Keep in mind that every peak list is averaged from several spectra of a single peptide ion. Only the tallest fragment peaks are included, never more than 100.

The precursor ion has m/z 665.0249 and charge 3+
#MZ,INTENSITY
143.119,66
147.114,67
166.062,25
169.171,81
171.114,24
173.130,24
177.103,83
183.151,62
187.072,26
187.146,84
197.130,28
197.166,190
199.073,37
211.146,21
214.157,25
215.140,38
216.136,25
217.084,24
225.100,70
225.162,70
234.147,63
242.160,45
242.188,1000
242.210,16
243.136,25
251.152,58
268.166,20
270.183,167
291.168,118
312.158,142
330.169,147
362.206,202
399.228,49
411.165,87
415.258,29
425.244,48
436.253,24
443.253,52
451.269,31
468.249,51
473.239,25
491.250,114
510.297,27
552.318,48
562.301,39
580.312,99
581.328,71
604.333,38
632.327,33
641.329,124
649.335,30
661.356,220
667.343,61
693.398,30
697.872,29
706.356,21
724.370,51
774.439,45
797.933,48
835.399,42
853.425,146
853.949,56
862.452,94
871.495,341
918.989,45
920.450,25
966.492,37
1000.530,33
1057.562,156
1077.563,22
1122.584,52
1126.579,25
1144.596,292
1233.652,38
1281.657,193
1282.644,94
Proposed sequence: (+57.02)-VIESLIHSGEPLGLEAGSK
Probability: 99%
Mods: carbamidomethylation on the N-terminus
Formula: C87H145N23O30
Matched intensity: 78%
Backbone bonds with an ion: 17 of 18
Taxon: Escherichia coli
Order not fixed by the main ion series: S4-L5
Assigned peaks:
y1: 147.114
y2: 234.147
y3: 291.168
y4: 362.206
y5: 491.250
y6: 604.333
y7: 661.356
y8: 774.439
y9: 871.495
y9^2: 436.253
y10: 1000.530
y11: 1057.562
y12: 1144.596
y13: 1281.657
y13^2: 641.329
y14^2: 697.872
y16^2: 797.933
y17^2: 862.452
y18^2: 918.989
b2: 270.183
b3: 399.228
b7^2: 425.244
b10: 1122.584
y2-18: 216.136
y5-18: 473.239
y12-18: 1126.579
y13-18^2: 632.327
y17-17^2: 853.949
b4-18: 468.249
b5-18: 581.328
a2: 242.188
LG-28 internal: 143.119
LG internal: 171.114
PL-28 internal: 183.151
GE internal: 187.072
ES-18 internal: 199.073
PL internal: 211.146
IE-28 internal: 215.140
ES internal: 217.084
HS internal: 225.100
IE internal: 243.136
IH internal: 251.152
PLG internal: 268.166
IES-18 internal: 312.158
IES internal: 330.169
HSGE internal: 411.165
IESL internal: 443.253
SLIH internal: 451.269
PLGLE internal: 510.297
y13 isotope: 1282.644

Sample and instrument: The sample derives from Escherichia coli. Fragmentation method: HCD.